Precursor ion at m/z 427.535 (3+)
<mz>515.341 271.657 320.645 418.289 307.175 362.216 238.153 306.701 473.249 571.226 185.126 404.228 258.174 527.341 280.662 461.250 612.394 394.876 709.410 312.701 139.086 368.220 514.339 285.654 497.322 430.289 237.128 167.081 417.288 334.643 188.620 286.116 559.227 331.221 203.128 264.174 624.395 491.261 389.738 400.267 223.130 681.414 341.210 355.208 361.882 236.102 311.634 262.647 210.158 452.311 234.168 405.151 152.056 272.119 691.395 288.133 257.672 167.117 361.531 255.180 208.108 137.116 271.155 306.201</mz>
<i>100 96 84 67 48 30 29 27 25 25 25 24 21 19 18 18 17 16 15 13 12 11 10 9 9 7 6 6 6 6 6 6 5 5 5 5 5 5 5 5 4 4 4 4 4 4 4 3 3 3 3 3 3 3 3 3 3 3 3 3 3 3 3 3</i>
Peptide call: R[Label:13C(6)15N(4)]AS[Phospho]PS[Phospho]PPPK[Label:13C(6)15N(2)]R[Label:13C(6)15N(4)] (99%)
Modifications: a heavy SILAC label on R1, phosphorylation on S3, phosphorylation on S5, a heavy SILAC label on K9 and a heavy SILAC label on R10
Molecular formula: C29[13C]18H83N7[15N]10O19P2
Backbone bonds with an ion: 6 of 9
Protein match: Serine/arginine repetitive matrix protein 1 (SRRM1, Q8IYB3)
Species: Homo sapiens
Measured neutral mass: 1279.583 Da
Residues whose order the peaks leave open: R1-A2, P4-S5, P8-K9
Ions assigned:
167.117 → y1-H2O
185.126 → y1
210.158 → a2
234.168 → PK[Label:13C(6)15N(2)] internal
238.153 → b2
258.174 → y4^2+
286.116 → b5-H3PO4^2+
306.701 → y5^2+
307.175 → b3-H3PO4
331.221 → PPK[Label:13C(6)15N(2)] internal
334.643 → b6-H3PO4^2+
341.210 → y6-H3PO4^2+
389.738 → y7-H3PO4^2+
394.876 → p-H3PO4^3+
404.228 → b4-H3PO4
405.151 → b3
418.289 → y3
515.341 → y4
571.226 → b5-H3PO4
612.394 → y5
681.414 → y6-H3PO4

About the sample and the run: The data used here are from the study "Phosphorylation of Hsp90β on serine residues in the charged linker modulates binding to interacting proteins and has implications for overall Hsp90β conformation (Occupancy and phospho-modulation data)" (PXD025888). The sample was taken from Homo sapiens. Run on Orbitrap Fusion.